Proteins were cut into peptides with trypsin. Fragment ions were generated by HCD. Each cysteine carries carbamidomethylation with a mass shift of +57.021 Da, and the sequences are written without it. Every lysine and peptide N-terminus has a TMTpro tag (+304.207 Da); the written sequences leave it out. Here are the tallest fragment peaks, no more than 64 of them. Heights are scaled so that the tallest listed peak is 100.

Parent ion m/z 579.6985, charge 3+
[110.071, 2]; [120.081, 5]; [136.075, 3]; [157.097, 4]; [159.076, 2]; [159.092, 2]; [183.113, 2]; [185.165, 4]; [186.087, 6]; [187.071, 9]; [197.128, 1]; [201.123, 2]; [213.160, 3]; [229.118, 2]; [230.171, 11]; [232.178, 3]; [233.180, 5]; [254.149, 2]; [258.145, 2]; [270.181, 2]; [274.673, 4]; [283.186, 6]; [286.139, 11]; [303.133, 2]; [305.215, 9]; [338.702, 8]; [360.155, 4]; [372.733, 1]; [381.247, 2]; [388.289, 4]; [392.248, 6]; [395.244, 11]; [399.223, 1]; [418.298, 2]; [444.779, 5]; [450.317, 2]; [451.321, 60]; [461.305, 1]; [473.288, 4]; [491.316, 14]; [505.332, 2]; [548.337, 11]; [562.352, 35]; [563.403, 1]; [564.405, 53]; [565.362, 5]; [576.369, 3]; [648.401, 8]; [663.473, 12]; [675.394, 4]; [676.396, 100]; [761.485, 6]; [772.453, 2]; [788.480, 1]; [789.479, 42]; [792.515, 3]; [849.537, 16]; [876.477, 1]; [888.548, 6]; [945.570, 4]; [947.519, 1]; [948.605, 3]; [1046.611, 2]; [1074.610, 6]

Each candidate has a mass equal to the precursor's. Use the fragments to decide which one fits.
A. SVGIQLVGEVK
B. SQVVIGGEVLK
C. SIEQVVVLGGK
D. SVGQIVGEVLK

Option D.

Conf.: 0.99
Assignments: int. VG 157.097 | int. GE-28 159.076 | int. IV-28 185.165 | int. GQ 186.087 | int. GE 187.071 | int. EV-28 201.123 | int. IV 213.160 | int. EV 229.118 | int. IVG 270.181 | int. VGE 286.139 | intact tag 305.215 | b1 392.248 | int. IVGE 399.223 | y1 451.321 | b2 491.316 | b3 548.337 | y2 564.405 | a4 648.401 | y3 663.473 | b4 676.396 | a5 761.485 | b5-17 772.453 | b5 789.479 | y4 792.515 | y5 849.537 | b6 888.548 | b7 945.570 | y6 948.605 | a8 1046.611 | b8 1074.610